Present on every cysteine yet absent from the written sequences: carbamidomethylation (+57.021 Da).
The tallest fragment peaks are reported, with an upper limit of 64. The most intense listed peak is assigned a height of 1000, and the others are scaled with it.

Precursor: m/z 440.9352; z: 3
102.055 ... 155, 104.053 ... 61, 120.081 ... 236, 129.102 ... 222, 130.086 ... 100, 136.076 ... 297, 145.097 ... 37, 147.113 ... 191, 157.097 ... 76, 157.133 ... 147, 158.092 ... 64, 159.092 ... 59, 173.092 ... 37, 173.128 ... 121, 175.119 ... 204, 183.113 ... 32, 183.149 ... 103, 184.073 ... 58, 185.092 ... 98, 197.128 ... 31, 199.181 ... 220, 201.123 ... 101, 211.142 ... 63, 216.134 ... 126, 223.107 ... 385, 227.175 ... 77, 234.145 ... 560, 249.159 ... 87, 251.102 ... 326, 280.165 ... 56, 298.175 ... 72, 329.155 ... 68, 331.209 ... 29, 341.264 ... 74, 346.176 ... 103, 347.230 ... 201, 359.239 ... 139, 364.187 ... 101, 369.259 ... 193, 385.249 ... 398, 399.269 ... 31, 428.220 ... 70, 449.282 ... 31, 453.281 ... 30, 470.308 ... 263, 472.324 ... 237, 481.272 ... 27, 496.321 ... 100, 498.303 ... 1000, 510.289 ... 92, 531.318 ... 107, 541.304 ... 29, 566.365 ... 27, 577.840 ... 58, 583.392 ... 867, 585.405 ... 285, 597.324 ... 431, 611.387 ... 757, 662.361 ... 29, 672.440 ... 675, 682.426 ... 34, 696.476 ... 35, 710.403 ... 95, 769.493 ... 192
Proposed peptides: no reliable match

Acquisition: The biological source of the sample is Neurospora crassa. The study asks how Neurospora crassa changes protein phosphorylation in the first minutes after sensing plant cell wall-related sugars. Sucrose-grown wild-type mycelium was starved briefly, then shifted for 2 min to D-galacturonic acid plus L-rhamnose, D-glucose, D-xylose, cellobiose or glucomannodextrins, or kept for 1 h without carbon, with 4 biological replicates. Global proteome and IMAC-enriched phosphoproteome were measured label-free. Experimental condition: strain: FGSC 2489; genotype: wild type; medium: Vogel's salts, pre-grown on 2% sucrose; treatment: glucomannodextrins; dose: 2 mM; time: 2 minute. The proteins underwent trypsin digestion. The instrument used was Q Exactive.